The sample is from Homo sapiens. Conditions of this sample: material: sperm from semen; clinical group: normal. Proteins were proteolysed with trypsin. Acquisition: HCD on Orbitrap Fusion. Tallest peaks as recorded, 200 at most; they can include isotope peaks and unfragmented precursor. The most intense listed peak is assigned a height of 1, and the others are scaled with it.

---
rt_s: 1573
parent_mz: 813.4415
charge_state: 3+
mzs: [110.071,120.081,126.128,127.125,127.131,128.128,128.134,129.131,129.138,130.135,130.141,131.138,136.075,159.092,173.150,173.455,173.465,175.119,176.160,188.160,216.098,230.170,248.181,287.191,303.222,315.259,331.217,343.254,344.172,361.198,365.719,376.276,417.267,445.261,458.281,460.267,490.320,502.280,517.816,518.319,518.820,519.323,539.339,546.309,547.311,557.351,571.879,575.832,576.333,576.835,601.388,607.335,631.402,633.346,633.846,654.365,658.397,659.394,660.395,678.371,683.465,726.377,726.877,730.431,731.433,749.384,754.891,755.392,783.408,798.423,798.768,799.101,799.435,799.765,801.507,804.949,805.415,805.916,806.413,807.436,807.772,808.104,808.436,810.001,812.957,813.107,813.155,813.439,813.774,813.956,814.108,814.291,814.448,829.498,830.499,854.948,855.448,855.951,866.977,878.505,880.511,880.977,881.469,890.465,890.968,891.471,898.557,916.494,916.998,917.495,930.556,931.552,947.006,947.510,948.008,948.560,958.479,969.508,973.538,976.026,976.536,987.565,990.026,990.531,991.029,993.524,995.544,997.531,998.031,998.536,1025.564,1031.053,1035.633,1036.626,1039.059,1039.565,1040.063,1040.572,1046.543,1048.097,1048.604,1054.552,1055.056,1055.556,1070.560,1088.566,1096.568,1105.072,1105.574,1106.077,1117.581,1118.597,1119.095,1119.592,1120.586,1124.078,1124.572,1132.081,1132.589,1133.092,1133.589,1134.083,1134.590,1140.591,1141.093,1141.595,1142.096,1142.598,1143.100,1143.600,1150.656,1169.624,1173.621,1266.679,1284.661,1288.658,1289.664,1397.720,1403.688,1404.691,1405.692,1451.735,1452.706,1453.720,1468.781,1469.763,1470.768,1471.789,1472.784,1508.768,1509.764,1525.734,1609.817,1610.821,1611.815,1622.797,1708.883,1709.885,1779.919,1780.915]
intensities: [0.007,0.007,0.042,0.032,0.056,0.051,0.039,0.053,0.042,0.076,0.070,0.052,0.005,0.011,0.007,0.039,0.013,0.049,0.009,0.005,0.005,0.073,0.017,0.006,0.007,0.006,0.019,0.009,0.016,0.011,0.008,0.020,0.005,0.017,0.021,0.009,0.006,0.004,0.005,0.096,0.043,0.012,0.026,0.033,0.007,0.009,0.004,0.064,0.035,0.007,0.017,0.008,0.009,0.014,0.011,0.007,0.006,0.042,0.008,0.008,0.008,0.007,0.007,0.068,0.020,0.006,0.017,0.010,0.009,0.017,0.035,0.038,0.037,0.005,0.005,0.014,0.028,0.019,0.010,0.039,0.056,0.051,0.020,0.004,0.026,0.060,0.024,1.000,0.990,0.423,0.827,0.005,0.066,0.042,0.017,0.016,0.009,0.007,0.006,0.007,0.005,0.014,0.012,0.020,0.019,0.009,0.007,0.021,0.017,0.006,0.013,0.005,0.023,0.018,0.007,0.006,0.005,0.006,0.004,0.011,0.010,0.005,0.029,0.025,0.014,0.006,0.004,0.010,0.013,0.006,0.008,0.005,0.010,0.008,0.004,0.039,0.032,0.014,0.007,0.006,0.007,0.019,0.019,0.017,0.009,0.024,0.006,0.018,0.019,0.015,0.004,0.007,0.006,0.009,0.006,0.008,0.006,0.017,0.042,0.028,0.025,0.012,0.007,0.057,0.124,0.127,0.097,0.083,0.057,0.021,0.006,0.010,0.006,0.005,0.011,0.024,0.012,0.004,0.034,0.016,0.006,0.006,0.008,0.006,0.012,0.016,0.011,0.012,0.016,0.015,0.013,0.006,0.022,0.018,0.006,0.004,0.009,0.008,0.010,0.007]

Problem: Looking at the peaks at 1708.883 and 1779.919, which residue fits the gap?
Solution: The difference is 71.036, which corresponds to alanine (A), residue mass 71.037.

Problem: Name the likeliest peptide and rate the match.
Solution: [+229.1629]-TNTLAVTGGEDDK[+229.1629]AFVWR - firm

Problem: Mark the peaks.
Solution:
imm(F)	120.08
reporter	126.13
reporter	127.13
reporter	127.13
reporter	128.13
reporter	128.13
reporter	129.13
reporter	129.14
reporter	130.14
reporter	130.14
reporter	131.14
imm(W)	159.09
y1	175.12
internal-NT	216.10
whole tag	230.17
a1	303.22
b1	331.22
y2-NH3	344.17
y2	361.20
a2	417.27
b2	445.26
y3	460.27
y6++	518.32
y6++ iso1	518.82
y6++ iso2	519.32
b3	546.31
b3 iso1	547.31
y7++	575.83
y7++ iso1	576.33
y7++ iso2	576.84
y4	607.34
y8++	633.35
y8++ iso1	633.85
b4	659.39
b4 iso1	660.40
y5	678.37
y10++	726.38
y10++ iso1	726.88
b5	730.43
b5 iso1	731.43
y11++	754.89
y11++ iso1	755.39
a6	801.51
y12++	805.42
y12++ iso1	805.92
y12++ iso2	806.41
p-H2O+++	807.44
p-H2O+++ iso1	807.77
p-H2O+++ iso2	808.10
p-H2O+++ iso3	808.44
p+++	813.44
p+++ iso1	813.77
p+++ iso2	814.11
p+++ iso3	814.45
b6	829.50
b6 iso1	830.50
y13++	854.95
y13++ iso1	855.45
y13++ iso2	855.95
b13++	880.98
y14++	890.47
y14++ iso1	890.97
y14++ iso2	891.47
b14++	916.49
b14++ iso1	917.00
b14++ iso2	917.50
y15++	947.01
y15++ iso1	947.51
y15++ iso2	948.01
b8	987.57
b15++	990.03
b15++ iso1	990.53
b15++ iso2	991.03
y16++	997.53
y16++ iso1	998.03
y16++ iso2	998.54
b16-NH3++	1031.05
y6	1035.63
b16++	1039.57
b16++ iso1	1040.06
b16++ iso2	1040.57
y17++	1054.55
y17++ iso1	1055.06
y17++ iso2	1055.56
b17-NH3++	1124.08
b17-NH3++ iso1	1124.57
y7	1150.66
b10	1173.62
b11	1288.66
b11 iso1	1289.66
b12	1403.69
b12 iso1	1404.69
b12 iso2	1405.69
y10	1451.74
y11	1508.77
y11 iso1	1509.76
y12	1609.82
y12 iso1	1610.82
y12 iso2	1611.82
y13	1708.88
y13 iso1	1709.89
y14	1779.92
y14 iso1	1780.92

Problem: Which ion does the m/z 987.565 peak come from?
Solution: Peak at m/z 987.565, assigned b8: the first 8 residues (TNTLAVTG), charge 1+.

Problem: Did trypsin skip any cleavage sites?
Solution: The number of missed sites is 1: after K13.

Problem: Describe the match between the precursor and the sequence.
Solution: Taking 813.4408 as the calculated m/z, the error equals +0.8 ppm.